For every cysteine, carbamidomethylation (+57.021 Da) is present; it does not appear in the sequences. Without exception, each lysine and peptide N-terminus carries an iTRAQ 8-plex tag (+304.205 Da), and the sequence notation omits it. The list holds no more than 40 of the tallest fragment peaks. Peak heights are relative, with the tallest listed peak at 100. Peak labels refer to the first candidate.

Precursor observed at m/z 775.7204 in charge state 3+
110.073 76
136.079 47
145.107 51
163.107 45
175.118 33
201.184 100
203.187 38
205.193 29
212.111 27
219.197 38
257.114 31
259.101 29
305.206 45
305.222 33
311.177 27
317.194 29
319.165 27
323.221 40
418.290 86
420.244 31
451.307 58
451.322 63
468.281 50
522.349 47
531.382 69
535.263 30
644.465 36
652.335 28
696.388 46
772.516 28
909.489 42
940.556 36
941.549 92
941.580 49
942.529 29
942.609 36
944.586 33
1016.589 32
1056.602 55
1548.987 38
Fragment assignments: y1 +K = 451.322, y2 +A = 522.349, y5 +EEE = 909.489, b1 +Y = 468.281, b3 +VE = 696.388, y3-H2O 2+ = 317.194, Y immonium = 136.079
Interpretation: YVEWSANMMEEEAK, fairly high, 90%
Modified residues: only the fixed ones
Elemental formula: C88[13C]14H157N23[15N]2O32S2
Share of listed intensity explained: 18%
Backbone bonds with an ion: 5 of 13
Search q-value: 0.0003

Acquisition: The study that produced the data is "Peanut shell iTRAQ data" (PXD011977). Species: Arachis hypogaea. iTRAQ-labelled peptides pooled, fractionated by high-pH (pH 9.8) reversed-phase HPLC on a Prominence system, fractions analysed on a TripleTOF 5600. Experimental condition: run type: fraction series; material: shell; extract: high-pH reversed-phase peptide fraction; itraq channels: mixed treatment conditions. Protease: trypsin. Instrument used: TripleTOF 5600.